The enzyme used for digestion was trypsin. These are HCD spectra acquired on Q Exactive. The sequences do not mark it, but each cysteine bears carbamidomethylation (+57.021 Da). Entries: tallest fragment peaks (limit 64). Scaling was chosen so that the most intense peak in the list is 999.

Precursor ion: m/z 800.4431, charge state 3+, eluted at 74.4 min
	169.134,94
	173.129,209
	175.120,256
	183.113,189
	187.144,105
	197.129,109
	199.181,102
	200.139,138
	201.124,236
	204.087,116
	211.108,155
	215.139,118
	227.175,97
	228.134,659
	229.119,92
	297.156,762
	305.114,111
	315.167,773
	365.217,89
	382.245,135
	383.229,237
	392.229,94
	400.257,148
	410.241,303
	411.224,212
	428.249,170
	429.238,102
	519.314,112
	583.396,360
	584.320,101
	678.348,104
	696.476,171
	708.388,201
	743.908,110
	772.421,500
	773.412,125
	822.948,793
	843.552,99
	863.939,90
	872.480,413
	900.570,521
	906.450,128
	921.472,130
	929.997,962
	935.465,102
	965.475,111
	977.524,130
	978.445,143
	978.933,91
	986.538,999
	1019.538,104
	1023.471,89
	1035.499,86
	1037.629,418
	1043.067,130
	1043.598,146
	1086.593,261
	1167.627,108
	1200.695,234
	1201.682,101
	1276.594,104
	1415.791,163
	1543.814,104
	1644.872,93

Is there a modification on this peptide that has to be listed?
No modifications to list.

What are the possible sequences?
LNSIIDVTGASQYHGFLPVLVR
ID confidence: secure, 99%

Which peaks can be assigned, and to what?
986.538 y18^2 | 929.997 y17^2 | 822.948 y15^2 | 315.167 b3 | 297.156 b3-H2O | 228.134 b2 | 900.570 y8 | 772.421 y14^2 | 1037.629 y9 | 872.480 y16^2 | 583.396 y5 | 410.241 b4-H2O | 1086.593 y20^2 | 175.120 y1 | 201.124 int SI | 1200.695 y10 | 411.224 b4-NH3 | 173.129 int SI-CO | 708.388 y12^2 | 183.113 int SI-H2O | 696.476 y6 | 428.249 b4 | 1415.791 y12 | 211.108 b2-NH3 | 400.257 a4 | 200.139 a2 | 921.472 y17-NH3^2 | 977.524 y18-H2O^2 | 1043.067 y19^2 | 519.314 y9^2 | 743.908 y13^2 | 197.129 int PV | 1543.814 y14 | 199.181 int II-CO | 429.238 int SIID | 843.552 y7 | 227.175 int II | 169.134 int PV-CO | 1644.872 y15 | 229.119 int ID